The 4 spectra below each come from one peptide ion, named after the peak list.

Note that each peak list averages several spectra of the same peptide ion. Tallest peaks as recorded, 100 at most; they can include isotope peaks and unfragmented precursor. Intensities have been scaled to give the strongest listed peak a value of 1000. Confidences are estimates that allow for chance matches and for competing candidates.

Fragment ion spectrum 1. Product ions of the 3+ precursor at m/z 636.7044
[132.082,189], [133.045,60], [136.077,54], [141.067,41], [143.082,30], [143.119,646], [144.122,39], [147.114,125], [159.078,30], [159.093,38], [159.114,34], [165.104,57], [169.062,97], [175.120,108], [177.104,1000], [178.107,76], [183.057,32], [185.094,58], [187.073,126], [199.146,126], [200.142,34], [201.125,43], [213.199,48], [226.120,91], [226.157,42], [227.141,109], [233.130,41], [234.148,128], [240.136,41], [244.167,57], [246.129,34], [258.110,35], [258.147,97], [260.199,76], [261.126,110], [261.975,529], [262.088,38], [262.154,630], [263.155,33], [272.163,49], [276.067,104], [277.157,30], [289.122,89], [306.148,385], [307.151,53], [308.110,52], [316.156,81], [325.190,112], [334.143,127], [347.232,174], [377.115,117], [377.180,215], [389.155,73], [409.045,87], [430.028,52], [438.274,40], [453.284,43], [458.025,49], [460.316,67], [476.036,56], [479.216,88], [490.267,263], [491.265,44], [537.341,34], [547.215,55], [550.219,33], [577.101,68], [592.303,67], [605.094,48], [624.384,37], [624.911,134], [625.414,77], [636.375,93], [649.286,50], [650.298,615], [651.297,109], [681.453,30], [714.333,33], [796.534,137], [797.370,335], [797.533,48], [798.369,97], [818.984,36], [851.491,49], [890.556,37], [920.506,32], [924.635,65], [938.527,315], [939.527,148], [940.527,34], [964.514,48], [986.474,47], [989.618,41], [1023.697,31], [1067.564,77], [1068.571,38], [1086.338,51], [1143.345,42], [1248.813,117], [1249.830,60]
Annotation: 147.114 y1 +K, 260.199 y2 +I, 796.534 y7, 924.635 y8 +K, 1023.697 y9 +V, 1248.813 y11 +PQ, 624.911 y11++, 681.453 y12++ +I, 818.984 y14++ +C[Carbamidomethyl]D, 272.163 b2 +[Carbamidomethyl]-LT, 547.215 b4 +C[Carbamidomethyl]D, 143.119 a1, 244.167 a2, 133.045 immonium C(cam), 144.122 a1 isotope, 625.414 y11++ isotope, 797.533 y7 isotope, 1249.830 y11 isotope
Rank 1: [Carbamidomethyl]-LTC[Carbamidomethyl]DIPQVKPLNIVIK
P(correct): 99%

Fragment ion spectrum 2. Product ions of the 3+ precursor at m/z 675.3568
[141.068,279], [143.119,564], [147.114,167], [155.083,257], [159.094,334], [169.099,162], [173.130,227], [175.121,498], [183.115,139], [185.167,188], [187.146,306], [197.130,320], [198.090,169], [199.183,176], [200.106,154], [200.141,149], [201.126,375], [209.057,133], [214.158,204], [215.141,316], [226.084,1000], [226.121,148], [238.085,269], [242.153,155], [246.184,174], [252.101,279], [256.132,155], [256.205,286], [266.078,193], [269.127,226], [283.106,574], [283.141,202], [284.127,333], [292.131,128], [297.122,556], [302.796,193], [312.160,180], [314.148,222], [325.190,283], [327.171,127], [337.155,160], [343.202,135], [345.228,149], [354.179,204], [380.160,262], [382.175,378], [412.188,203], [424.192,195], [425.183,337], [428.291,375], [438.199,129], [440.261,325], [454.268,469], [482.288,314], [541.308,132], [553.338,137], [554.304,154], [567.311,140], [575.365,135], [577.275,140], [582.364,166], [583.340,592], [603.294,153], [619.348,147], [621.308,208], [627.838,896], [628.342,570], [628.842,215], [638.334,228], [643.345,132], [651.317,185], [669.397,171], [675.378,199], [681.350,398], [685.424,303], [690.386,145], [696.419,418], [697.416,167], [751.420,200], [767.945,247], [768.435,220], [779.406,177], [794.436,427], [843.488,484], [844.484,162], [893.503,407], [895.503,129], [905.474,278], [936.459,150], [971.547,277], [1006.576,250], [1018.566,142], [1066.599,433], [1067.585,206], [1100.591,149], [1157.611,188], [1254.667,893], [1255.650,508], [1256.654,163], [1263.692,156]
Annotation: 175.121 y1 +R, 345.228 y3 +AV, 482.288 y4 +H, 583.340 y5 +T, 696.419 y6 +L, 843.488 y7 +F, 971.547 y8 +Q, 1100.591 y9 +E, 1157.611 y10 +G, 1254.667 y11 +P, 627.838 y11++, 226.084 b2-H2O, 297.122 b3-H2O, 425.183 b4-H2O, 284.127 internal PGE, 325.190 internal QLT-H2O, 343.202 internal QLT, 412.188 internal PGEQ, 628.342 y11++ isotope, 628.842 y11++ 2nd isotope, 697.416 y6 isotope, 844.484 y7 isotope, 1255.650 y11 isotope, 1256.654 y11 2nd isotope
Rank 1: [Carboxymethyl]-QGAQLTLPGEQFLTHAVR
P(correct): 99%

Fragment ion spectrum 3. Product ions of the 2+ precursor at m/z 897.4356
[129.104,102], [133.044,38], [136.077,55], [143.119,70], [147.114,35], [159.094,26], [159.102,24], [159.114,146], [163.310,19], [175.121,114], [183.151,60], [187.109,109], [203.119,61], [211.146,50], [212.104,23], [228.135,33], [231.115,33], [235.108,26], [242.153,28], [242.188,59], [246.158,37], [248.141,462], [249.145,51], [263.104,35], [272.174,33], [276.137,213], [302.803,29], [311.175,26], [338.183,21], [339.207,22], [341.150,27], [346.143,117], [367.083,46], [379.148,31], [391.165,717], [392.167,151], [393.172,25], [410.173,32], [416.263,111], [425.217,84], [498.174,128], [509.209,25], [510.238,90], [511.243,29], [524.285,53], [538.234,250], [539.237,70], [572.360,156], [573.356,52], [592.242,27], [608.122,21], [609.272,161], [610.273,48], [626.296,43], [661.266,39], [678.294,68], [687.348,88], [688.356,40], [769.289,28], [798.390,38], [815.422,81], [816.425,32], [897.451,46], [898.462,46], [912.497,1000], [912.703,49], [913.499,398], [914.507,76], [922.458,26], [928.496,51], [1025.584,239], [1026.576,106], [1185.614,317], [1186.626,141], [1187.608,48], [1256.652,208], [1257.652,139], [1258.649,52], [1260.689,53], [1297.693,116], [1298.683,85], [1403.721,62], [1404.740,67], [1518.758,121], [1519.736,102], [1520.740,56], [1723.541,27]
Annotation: 175.121 y1 +R, 246.158 y2 +A, 416.263 y4 +GL, 572.360 y6 +GV, 912.497 y9 +PNE, 1025.584 y10 +L, 1185.614 y11 +C[Carbamidomethyl], 1256.652 y12 +A, 1403.721 y13 +F, 1518.758 y14 +D, 276.137 b2 +[Carbamidomethyl]-AF, 391.165 b3 +D, 538.234 b4 +F, 609.272 b5 +A, 248.141 a2, 510.238 a4, 897.451 precursor++, 183.151 internal LP-CO, 211.146 internal LP, 212.104 internal PN, 235.108 internal FD-CO, 242.153 internal GLA, 263.104 internal FD, 341.150 internal PNE, 379.148 internal FAC[Carbamidomethyl], 410.173 internal FDF, 133.044 immonium C(cam), 249.145 a2 isotope, 392.167 b3 isotope, 393.172 b3 2nd isotope, 511.243 a4 isotope, 539.237 b4 isotope, 573.356 y6 isotope, 610.273 b5 isotope, 913.499 y9 isotope, 914.507 y9 2nd isotope, 1026.576 y10 isotope, 1186.626 y11 isotope, 1257.652 y12 isotope, 1258.649 y12 2nd isotope, 1404.740 y13 isotope
Rank 1: [Carbamidomethyl]-AFDFAC[Carbamidomethyl]LPNEGVGLAR
P(correct): 99%

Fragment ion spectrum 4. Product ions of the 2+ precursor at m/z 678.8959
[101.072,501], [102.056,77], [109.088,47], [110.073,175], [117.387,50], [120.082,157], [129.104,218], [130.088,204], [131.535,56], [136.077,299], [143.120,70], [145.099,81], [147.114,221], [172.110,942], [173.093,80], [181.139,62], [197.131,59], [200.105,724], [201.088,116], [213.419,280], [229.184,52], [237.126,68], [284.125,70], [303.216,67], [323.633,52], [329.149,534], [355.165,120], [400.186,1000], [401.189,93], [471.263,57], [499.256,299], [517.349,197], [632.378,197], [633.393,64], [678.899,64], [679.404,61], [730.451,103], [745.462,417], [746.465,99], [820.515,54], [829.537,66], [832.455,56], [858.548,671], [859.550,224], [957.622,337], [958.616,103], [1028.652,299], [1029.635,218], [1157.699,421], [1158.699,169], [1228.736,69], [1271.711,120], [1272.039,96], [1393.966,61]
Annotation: 147.114 y1 +K, 303.216 y2 +R, 517.349 y4 +TI, 632.378 y5 +D, 745.462 y6 +I, 858.548 y7 +I, 957.622 y8 +V, 1028.652 y9 +A, 1157.699 y10 +E, 1228.736 y11 +A, 200.105 b2 +[Carbamidomethyl]-AA, 329.149 b3 +E, 400.186 b4 +A, 499.256 b5 +V, 129.104 y1-H2O, 130.088 y1-NH3, 101.072 a1, 172.110 a2, 471.263 a5, 678.899 precursor++, 173.093 internal AE-CO, 201.088 internal AE, 102.056 immonium E, 401.189 b4 isotope, 679.404 precursor++ isotope, 746.465 y6 isotope, 859.550 y7 isotope, 958.616 y8 isotope, 1158.699 y10 isotope
Rank 1: [Carbamidomethyl]-AAEAVIIDTIRK
P(correct): 99%

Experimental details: The sample derives from Escherichia coli. Fragmentation was done with HCD.